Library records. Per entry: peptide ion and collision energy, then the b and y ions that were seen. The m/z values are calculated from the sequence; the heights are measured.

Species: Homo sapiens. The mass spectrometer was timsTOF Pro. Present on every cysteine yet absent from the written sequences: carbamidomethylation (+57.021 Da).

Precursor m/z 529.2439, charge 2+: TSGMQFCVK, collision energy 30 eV
406.212 <75%> "y(3)"
553.280 <57%> "y(4)"
681.339 <100%> "y(5)"
812.307 <37%> "b(7)"
812.379 <59%> "y(6)"
869.401 <87%> "y(7)"
956.433 <30%> "y(8)"

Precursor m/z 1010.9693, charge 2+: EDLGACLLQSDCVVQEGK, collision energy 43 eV
333.177 <49%> "y(3)"
461.235 <50%> "y(4)"
486.219 <57%> "b(5)"
560.304 <95%> "y(5)"
646.250 <20%> "b(6)"
659.372 <70%> "y(6)"
759.334 <61%> "b(7)"
819.403 <54%> "y(7)"
872.418 <48%> "b(8)"
934.430 <73%> "y(8)"
1000.477 <21%> "b(9)"
1021.462 <59%> "y(9)"
1149.521 <44%> "y(10)"
1262.604 <100%> "y(11)"
1375.689 <50%> "y(12)"
1560.703 <86%> "b(14)"
1663.778 <62%> "y(15)"

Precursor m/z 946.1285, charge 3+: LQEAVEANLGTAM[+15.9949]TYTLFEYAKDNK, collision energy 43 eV
371.193 <96%> "b(3)"
442.230 <69%> "b(4)"
906.430 <100%> "y(15)²⁺"
1148.544 <78%> "y(20)²⁺"
1198.078 <79%> "y(21)²⁺"

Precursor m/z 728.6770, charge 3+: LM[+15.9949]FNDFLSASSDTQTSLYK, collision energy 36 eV
310.176 <33%> "y(2)"
510.292 <20%> "y(4)"
522.238 <49%> "b(4)"
600.791 <61%> "y(11)²⁺"
611.340 <47%> "y(5)"
637.265 <100%> "b(5)"
739.398 <73%> "y(6)"
784.333 <64%> "b(6)"
840.446 <37%> "y(7)"
897.417 <30%> "b(7)"
955.473 <31%> "y(8)"
984.450 <57%> "b(8)"
1035.970 <36%> "y(18)²⁺"
1042.505 <33%> "y(9)"
1129.537 <32%> "y(10)"
1200.574 <70%> "y(11)"
1287.606 <34%> "y(12)"

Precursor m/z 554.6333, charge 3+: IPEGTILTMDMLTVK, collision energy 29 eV
347.229 <53%> "y(3)"
397.208 <56%> "b(4)"
460.313 <37%> "y(4)"
498.256 <60%> "b(5)"
591.353 <71%> "y(5)"
611.340 <24%> "b(6)"
706.380 <100%> "y(6)"
724.424 <62%> "b(7)"
825.472 <32%> "b(8)"
837.421 <67%> "y(7)"
938.469 <22%> "y(8)"

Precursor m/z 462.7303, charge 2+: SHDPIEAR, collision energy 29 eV
225.098 <74%> "b(2)"
246.156 <34%> "y(2)"
340.125 <37%> "b(3)"
375.199 <22%> "y(3)"
488.283 <22%> "y(4)"
585.336 <100%> "y(5)"
679.305 <15%> "b(6)"
700.362 <61%> "y(6)"

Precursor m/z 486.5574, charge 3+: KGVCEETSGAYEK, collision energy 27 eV
276.155 <35%> "y(2)"
285.192 <30%> "b(3)"
439.219 <33%> "y(3)"
442.703 <50%> "y(8)²⁺"
445.223 <100%> "b(4)"
510.256 <36%> "y(4)"
567.277 <84%> "y(5)"
574.265 <33%> "b(5)"
587.240 <33%> "y(10)²⁺"
654.309 <11%> "y(6)"
703.308 <38%> "b(6)"
755.357 <42%> "y(7)"
804.356 <37%> "b(7)"
948.409 <55%> "b(9)"